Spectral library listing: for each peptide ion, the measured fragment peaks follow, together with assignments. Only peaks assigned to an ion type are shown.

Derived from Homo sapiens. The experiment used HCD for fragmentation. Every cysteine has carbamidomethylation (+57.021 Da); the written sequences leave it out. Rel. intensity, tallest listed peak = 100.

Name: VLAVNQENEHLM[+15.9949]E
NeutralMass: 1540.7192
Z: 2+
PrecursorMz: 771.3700
peakList:
- [185.1648, 61, "a2"]
- [213.1595, 98, "b2"]
- [284.1964, 100, "b3"]
- [295.0955, 6, "y2"]
- [545.2404, 27, "y4"]
- [788.3237, 19, "y6"]
- [917.3620, 36, "y7"]
- [1028.3981, 23, "y8-17"]
- [1045.4272, 17, "y8"]
- [1095.4623, 30, "y9-64"]
- [1159.4647, 90, "y9"]
- [1258.5297, 28, "y10"]
- [1329.5653, 27, "y11"]
- [1330.5720, 27, "y11 isotope"]
Chance of being right: 99%

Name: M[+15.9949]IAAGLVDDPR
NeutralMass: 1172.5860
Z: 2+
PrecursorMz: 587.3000
peakList:
- [175.1186, 8, "y1"]
- [185.1644, 4, "int LV-28"]
- [197.1280, 3, "b2-64"]
- [213.1597, 2, "int LV"]
- [233.1314, 40, "a2"]
- [255.1450, 3, "y2-17"]
- [261.1267, 19, "b2"]
- [268.1657, 5, "b3-64"]
- [272.1715, 100, "y2"]
- [332.1630, 24, "b3"]
- [339.2005, 1, "b4-64"]
- [387.1967, 3, "y3"]
- [460.2239, 1, "b5"]
- [502.2250, 1, "y4"]
- [555.3038, 1, "precursor-64^2+"]
- [601.2929, 5, "y5"]
- [714.3758, 3, "y6"]
- [771.3994, 19, "y7"]
- [842.4344, 21, "y8"]
- [913.4708, 39, "y9"]
Chance of being right: 99%